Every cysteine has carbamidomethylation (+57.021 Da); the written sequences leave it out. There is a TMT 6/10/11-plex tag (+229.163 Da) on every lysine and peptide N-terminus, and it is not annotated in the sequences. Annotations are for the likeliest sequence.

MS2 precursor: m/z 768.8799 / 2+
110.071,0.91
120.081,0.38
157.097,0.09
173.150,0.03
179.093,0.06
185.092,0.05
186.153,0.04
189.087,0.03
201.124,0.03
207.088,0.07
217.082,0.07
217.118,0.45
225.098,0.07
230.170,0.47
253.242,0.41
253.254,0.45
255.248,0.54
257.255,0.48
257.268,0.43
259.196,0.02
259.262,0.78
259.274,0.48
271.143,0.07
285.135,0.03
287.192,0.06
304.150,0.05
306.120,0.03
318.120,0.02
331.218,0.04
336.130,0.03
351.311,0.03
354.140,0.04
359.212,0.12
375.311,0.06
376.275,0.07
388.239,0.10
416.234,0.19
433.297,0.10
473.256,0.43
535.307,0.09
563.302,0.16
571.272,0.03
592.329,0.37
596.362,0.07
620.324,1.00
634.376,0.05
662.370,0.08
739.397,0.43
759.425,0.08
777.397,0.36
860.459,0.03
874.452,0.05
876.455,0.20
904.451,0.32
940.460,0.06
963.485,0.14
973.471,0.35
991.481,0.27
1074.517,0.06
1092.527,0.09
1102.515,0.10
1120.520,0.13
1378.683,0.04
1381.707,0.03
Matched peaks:
217.118	y2
304.150	y3
359.212	b1
473.256	b2
620.324	b3
904.451	b5
991.481	b6
1120.520	b7
973.471	b6-H2O
1102.515	b7-H2O
331.218	a1
592.329	a3
876.455	a5
963.485	a6
1092.527	a7
336.130	int. HSE-H2O
354.140	int. HSE
110.071	immonium H
120.081	immonium F
230.170	cleaved tag
Peptide candidates:
1) ENFFHSEISPT: secure, 99%
Modifications: only the fixed ones | Chemical formula: C67[13C]4H102N15[15N]O22 | Monoisotopic mass: 1535.7459 Da | Precursor error: -0.4 ppm | Matched intensity: 47% | Cleavages seen: 8 of 10 | Observed mass: 1535.745 Da | Peptide ends: one end was not made by the enzyme | Stretches of unproven order: F4-H5, P10-T11

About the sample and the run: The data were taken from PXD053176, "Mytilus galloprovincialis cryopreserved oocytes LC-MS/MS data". Species sampled: Mytilus galloprovincialis. Conditions of this sample: material: oocytes; multiplexed conditions: seawater control, DMSO 1.5 M, ethylene glycol 1.5 M, each cryoprotectant with flash freezing or monitored slow freezing; fraction: 3. Digestion enzyme: trypsin. Mass spectrometer used: LTQ Orbitrap Elite.